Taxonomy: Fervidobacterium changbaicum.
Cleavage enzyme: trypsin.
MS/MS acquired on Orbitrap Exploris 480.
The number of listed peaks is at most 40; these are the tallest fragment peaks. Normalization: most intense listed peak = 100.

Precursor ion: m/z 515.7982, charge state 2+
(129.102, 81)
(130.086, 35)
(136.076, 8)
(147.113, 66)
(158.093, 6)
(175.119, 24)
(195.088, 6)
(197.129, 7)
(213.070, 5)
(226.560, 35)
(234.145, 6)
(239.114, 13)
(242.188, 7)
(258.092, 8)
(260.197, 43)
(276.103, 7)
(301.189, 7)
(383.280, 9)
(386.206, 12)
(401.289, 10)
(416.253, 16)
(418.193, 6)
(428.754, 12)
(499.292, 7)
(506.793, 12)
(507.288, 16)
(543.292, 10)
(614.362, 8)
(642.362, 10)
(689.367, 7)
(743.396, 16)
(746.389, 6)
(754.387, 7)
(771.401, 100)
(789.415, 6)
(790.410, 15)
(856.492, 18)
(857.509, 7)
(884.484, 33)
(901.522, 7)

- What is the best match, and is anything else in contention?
  KREEVELK [confident, 98%]

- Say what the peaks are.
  {"y1": 147.113, "y2": 260.197, "y6": 746.389, "b4": 543.292, "b5": 642.362, "b6": 771.401, "b6++": 386.206, "b7": 884.484, "y1-H2O": 129.102, "y1-NH3": 130.086, "y2-H2O": 242.188, "a5": 614.362, "a7": 856.492, "p-H2O++": 506.793, "p-NH3++": 507.288}

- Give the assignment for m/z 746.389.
  m/z 746.389 is due to y6, that is, the last 6 residues (EEVELK), charge 1+.

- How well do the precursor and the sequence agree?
  From the calculated m/z, 515.7982, an error of 0.0 ppm follows.